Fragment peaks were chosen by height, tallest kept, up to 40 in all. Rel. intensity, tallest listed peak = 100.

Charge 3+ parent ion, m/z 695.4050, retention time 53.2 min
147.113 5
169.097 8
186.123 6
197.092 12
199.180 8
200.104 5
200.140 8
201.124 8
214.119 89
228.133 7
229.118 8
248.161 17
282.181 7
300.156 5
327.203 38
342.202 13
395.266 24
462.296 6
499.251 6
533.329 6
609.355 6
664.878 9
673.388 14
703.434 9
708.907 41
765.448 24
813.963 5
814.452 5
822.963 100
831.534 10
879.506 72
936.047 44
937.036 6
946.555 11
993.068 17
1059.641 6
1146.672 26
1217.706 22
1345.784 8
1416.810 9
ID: VNLIDIAQASLDKGLATITK
Posterior probability: 99%
Modifications: none; Elemental formula: C92H162N24O30; Precursor mass error: +2.1 ppm; Explained intensity: 91%; Backbone bonds with an ion: 17 of 19; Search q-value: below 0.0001; Protein: 3-hydroxybutyryl-CoA dehydrogenase (Celly_3277, F0RF77); Protein positions: 27-46; Order taken from the database: G14-L15, T17-I18
Matched peaks: y1 at 147.113; a2 at 186.123; b2-17 at 197.092; internal AQ at 200.104; internal NL-28 at 200.140; internal SL at 201.124; b2 at 214.119; internal NL at 228.133; internal ID at 229.118; y2 at 248.161; internal DIA at 300.156; b3 at 327.203; internal LID at 342.202; y4 at 462.296; y5 at 533.329; y12^2 at 609.355; y13-17^2 at 664.878; y13^2 at 673.388; y7 at 703.434; y14^2 at 708.907; y15^2 at 765.448; y16-18^2 at 813.963; y16-17^2 at 814.452; y16^2 at 822.963; y8 at 831.534; y17^2 at 879.506; y18^2 at 936.047; y9 at 946.555; y19^2 at 993.068; y10 at 1059.641; y11 at 1146.672; y12 at 1217.706; y14 at 1416.810

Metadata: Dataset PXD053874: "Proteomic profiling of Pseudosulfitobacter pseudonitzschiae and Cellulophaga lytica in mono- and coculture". Species listed for the study: Cellulophaga lytica and Pseudosulfitobacter pseudonitzschiae. The sample: material: cells from agar colonies; medium: RMAR agar (1.2% agar). Proteolytic enzyme: trypsin. Run on Orbitrap Exploris 480, fragmented with HCD.